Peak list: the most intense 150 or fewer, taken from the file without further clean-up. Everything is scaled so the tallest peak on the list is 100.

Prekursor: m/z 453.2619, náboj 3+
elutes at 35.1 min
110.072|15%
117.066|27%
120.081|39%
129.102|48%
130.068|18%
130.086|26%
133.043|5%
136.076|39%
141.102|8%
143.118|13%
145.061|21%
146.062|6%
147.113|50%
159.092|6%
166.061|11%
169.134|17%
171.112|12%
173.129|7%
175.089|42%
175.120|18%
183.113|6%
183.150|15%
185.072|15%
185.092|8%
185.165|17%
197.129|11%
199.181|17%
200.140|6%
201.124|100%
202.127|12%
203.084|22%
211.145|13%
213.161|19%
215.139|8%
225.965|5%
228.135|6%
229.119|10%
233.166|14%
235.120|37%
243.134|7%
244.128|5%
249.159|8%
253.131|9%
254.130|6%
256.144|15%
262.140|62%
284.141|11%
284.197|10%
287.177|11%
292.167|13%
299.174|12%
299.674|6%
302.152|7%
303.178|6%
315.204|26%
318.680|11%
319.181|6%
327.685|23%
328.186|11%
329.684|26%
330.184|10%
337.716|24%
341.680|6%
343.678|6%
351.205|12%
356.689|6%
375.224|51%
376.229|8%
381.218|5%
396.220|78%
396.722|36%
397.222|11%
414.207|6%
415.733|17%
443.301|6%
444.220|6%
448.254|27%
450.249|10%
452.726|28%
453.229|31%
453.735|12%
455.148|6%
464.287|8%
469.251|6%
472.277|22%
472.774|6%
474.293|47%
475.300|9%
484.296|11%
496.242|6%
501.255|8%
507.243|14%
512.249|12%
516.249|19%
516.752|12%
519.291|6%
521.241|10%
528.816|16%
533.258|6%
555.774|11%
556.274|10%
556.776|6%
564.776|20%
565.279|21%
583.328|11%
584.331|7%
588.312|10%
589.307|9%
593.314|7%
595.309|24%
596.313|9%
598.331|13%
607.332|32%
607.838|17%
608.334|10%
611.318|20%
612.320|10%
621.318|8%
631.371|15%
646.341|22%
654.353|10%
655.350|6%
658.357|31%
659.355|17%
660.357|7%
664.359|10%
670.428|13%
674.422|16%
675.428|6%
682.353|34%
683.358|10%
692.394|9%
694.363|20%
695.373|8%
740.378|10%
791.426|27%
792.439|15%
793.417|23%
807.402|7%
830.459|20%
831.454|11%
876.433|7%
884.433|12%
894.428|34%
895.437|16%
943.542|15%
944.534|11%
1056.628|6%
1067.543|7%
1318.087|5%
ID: MAVLLC[Carbamidomethyl]NLKPAK
Certainty: 0.99
Formula: C60H108N16O15S2
Calculated monoisotopic mass: 1356.7621 Da
Precursor error: +1.3 ppm
Share of listed intensity explained: 21%
Bonds covered: 8 of 11
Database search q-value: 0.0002
Measured neutral mass: 1356.764 Da
Order taken from the database: M1-A2, N7-L8, P10-A11
Assignments: 129.102 -> y1-H2O; 130.086 -> y1-NH3; 133.043 -> immonium C(cam); 147.113 -> y1; 175.089 -> a2; 185.072 -> b2-H2O; 200.140 -> y2-H2O; 201.124 -> y2-NH3; 202.127 -> y2-NH3 isotope; 203.084 -> b2; 284.141 -> b3-H2O; 284.197 -> int AVL; 302.152 -> b3; 315.204 -> y3; 415.733 -> y7 2+; 443.301 -> y4; 472.277 -> y8 2+; 472.774 -> y8 2+ isotope; 528.816 -> y9 2+; 670.428 -> y6; 830.459 -> y7; 943.542 -> y8; 1056.628 -> y9
Another precursor seems to contribute: DLPHSLEDFQR, charge 3, m/z 452.89; its peaks: 175.120 -> y1; 229.119 -> b2; 303.178 -> y2; 450.249 -> y3; 565.279 -> y4; 807.402 -> y6; 894.428 -> y7

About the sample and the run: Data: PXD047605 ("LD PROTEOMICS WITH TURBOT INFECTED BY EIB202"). Material from Scophthalmus maximus was analysed. The sample was digested using trypsin. Instrument: Q Exactive HF, HCD.